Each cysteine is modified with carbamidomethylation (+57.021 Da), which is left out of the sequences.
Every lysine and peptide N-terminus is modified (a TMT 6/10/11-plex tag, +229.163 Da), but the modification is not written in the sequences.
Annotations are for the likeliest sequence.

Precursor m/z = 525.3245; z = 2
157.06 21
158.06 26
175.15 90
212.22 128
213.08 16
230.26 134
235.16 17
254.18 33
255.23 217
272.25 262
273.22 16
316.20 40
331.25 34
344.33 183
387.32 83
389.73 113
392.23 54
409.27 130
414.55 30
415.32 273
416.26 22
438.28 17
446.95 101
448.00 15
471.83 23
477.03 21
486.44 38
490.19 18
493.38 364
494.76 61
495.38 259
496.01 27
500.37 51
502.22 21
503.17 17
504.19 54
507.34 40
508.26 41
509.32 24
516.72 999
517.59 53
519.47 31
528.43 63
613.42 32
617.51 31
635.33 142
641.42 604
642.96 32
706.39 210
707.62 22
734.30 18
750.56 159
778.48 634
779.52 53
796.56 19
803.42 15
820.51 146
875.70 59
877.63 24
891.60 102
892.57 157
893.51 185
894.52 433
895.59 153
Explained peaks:
175.15  y(1)
272.25  y(2)
409.27  y(3)
635.33  y(5)
706.39  y(6)
344.33  b(1)
415.32  b(2)
528.43  b(3)
641.42  b(4)
778.48  b(5)
389.73  b(5)^2+
875.70  b(6)
157.06  y(1)-H2O
158.06  y(1)-NH3
254.18  y(2)-H2O
255.23  y(2)-NH3
392.23  y(3)-NH3
316.20  a(1)
387.32  a(2)
500.37  a(3)
613.42  a(4)
750.56  a(5)
516.72  prec-H2O^2+
416.26  b(2) 13C
779.52  b(5) 13C
Proposed peptide: NALIHPR
Estimated confidence: 0.99
PTMs: only the fixed ones | Theoretical neutral mass: 1048.6345 Da | Precursor mass error: -0.0 ppm | Backbone bonds with an ion: 6 of 6 | Observed mass: 1048.634 Da | Order not shown by the fragments: none

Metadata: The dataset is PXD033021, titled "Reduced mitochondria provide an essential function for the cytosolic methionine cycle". Taxon: Paratrimastix pyriformis. Differential centrifugation fractions (9 pellets plus cytosol); SP3 trypsin digestion; TMT10plex labelling; pooled and high-pH reversed-phase fractionated into 8 fractions; nanoLC on 50 cm EASY-Spray column, Orbitrap Fusion SPS-MS3. Conditions of this sample: material: cells; tmt channels: differential centrifugation subcellular fractions (LOPIT). Protease used: trypsin. Peptides were fragmented with CID and the spectra were recorded on Orbitrap Fusion. Fragments were measured at unit resolution, so match them within 0.5 m/z.